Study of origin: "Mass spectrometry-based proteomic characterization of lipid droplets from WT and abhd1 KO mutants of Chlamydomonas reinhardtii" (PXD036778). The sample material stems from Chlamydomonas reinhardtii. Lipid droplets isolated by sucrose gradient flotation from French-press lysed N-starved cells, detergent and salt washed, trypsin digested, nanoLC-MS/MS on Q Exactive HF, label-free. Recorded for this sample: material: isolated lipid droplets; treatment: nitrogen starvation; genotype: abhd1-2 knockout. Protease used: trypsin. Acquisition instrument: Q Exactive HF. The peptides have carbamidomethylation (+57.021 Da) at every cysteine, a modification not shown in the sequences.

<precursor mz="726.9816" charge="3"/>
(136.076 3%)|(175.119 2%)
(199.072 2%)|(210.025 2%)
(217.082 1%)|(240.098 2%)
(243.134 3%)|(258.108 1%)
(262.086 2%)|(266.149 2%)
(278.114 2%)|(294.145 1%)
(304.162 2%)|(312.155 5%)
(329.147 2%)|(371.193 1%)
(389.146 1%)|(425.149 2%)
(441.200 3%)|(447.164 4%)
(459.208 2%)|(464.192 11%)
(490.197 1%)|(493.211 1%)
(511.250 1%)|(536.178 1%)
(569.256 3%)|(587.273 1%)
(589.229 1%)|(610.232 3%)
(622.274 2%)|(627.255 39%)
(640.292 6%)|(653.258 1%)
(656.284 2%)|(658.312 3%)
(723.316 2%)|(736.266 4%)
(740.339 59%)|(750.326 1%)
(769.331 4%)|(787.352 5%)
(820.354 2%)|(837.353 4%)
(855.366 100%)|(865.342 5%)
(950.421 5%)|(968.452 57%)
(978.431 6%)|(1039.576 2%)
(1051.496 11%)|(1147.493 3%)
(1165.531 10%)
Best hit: ESLEQAEYNM(ox)LDLYCER (prob. 99%)
Modifications: oxidation on M10
Formula: C91H139N23O35S2
Calculated monoisotopic mass: 2177.9245 Da
Mass error: -0.7 ppm
Matched intensity: 91%
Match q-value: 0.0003
Protein match: Uncharacterized protein (CHLRE_09g398700v5, A0A2K3DCZ6)
Order not shown by the fragments: E1-S2, L3-E4, N9-M10
Fragment annotation:
mz,ion
136.076,Y immonium
175.119,y1
199.072,b2-H2O
217.082,b2
240.098,internal-EQ-H2O
243.134,internal-LE
258.108,internal-EQ
262.086,internal-NM(ox)
278.114,internal-YN
304.162,y2
312.155,b3-H2O
329.147,internal-EQA
371.193,internal-LEQ
425.149,internal-YNM(ox)
441.200,b4-H2O
447.164,y3-NH3
459.208,b4
464.192,y3
490.197,internal-NM(ox)LD
569.256,b5-H2O
587.273,b5
610.232,y4-NH3
627.255,y4
640.292,b6-H2O
658.312,b6
723.316,y5-NH3
740.339,y5
769.331,b7-H2O
787.352,b7
837.353,y6-H2O
855.366,y6
950.421,b8
968.452,y7
1051.496,y8-CH4SO
1147.493,b10-CH4SO
1165.531,y9-CH4SO